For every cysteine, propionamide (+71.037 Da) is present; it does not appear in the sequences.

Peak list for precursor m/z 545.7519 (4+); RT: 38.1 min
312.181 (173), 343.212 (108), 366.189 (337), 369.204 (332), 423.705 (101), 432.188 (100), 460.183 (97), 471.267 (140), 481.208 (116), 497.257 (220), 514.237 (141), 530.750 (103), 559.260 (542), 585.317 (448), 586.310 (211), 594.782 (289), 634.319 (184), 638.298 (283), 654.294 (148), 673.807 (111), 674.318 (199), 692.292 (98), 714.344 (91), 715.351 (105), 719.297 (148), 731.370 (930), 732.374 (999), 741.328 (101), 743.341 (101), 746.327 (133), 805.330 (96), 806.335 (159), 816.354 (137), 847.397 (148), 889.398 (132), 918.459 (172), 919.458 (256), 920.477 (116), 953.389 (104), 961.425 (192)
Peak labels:
369.204	y3 +HGR
497.257	y4 +Q
634.319	y5 +H
731.370	y6 +P
366.189	y6^2
423.705	y7^2 +D
961.425	y8 +D
481.208	y8^2
530.750	y9^2 +V
559.260	y10^2 +G
594.782	y11^2 +A
638.298	y12^2 +S
673.807	y13^2 +A
692.292	b7
714.344	y6-NH3
460.183	b5-H2O
816.354	b9-H2O
Hits: {"GDGTFVDAAASAGVDDPHQHGR": 0.99}
Calculated monoisotopic mass: 2178.9679 Da
Error: +4.9 ppm
Intensity explained: 48%
Backbone bonds with an ion: 12 of 21
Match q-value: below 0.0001
Observed mass: 2178.978 Da
Order taken from the database: G1-D7, H20-R22

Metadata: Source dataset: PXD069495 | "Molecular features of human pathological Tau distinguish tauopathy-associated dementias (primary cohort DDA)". The material is from Homo sapiens. Recorded for this sample: material: cerebral cortex; clinical group: Alzheimer disease; extract: sarkosyl-insoluble fraction. The protein sample was treated with trypsin for digestion. MS/MS acquired on timsTOF Pro.